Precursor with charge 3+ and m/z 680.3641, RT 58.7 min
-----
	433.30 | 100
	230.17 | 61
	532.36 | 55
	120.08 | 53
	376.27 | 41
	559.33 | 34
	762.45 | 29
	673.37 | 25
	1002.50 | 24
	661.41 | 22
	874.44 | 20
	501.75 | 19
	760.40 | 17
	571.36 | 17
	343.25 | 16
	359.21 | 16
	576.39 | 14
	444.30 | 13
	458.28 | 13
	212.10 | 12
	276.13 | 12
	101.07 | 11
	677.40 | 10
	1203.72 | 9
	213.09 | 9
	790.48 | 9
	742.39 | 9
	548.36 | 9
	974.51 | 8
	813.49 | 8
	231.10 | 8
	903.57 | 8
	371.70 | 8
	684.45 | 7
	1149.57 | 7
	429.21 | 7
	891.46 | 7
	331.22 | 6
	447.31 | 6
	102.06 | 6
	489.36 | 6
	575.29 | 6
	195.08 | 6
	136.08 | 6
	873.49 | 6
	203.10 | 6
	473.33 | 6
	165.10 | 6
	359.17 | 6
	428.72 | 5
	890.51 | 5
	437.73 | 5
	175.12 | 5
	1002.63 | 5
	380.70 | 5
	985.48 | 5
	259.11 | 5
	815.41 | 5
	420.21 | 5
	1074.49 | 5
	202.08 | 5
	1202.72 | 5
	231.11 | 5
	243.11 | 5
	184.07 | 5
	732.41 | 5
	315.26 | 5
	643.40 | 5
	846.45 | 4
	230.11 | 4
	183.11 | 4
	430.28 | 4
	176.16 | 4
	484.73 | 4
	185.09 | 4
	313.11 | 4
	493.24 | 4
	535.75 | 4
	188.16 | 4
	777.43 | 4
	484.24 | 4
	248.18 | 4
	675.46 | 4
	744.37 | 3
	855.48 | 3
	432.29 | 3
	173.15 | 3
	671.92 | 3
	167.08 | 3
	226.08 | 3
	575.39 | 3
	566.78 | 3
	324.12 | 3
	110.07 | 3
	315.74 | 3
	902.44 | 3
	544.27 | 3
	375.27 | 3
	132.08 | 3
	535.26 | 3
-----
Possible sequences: {"(tmt)-LTDNSNQFQTEVGK(tmt)": "99%"}
Modifications: a TMT 6/10/11-plex tag on the N-terminus and a TMT 6/10/11-plex tag on K14; Elemental formula: C82[13C]8H145N21[15N]2O30; Error: -1.6 ppm; Bond coverage: 13 of 13; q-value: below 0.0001; Organism: Mus musculus; Residues the ladder does not order: none
Labelled peaks: 376.27 [y1], 433.30 [y2], 532.36 [y3], 661.41 [y4], 762.45 [y5], 890.51 [y6], 343.25 [b1], 444.30 [b2], 559.33 [b3], 673.37 [b4], 760.40 [b5], 874.44 [b6], 1002.50 [b7], 1149.57 [b8], 643.40 [y4-H2O], 873.49 [y6-NH3], 742.39 [b5-H2O], 985.48 [b7-NH3], 315.26 [a1], 732.41 [a5], 846.45 [a6], 974.51 [a7], 184.07 [internal-NS-H2O], 202.08 [internal-NS], 203.10 [internal-TE-CO], 212.10 [internal-QT-H2O], 213.09 [internal-TE-H2O], 230.11 [internal-QT], 231.10 [internal-TE], 243.11 [internal-NQ], 276.13 [internal-QF], 101.07 [immonium Q], 102.06 [immonium E], 120.08 [immonium F], 230.17 [tag ion]

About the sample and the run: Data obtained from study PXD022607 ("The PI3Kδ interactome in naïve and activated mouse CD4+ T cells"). Organism of origin: Mus musculus. Sample conditions: material: CD4+ T cell blasts; extract: streptavidin affinity purification; mixed: p110δ-AviTag vs control pull-down, unstimulated vs TCR-stimulated. Proteolysis was carried out with trypsin. MS instrument: Q Exactive Plus | fragmentation: HCD.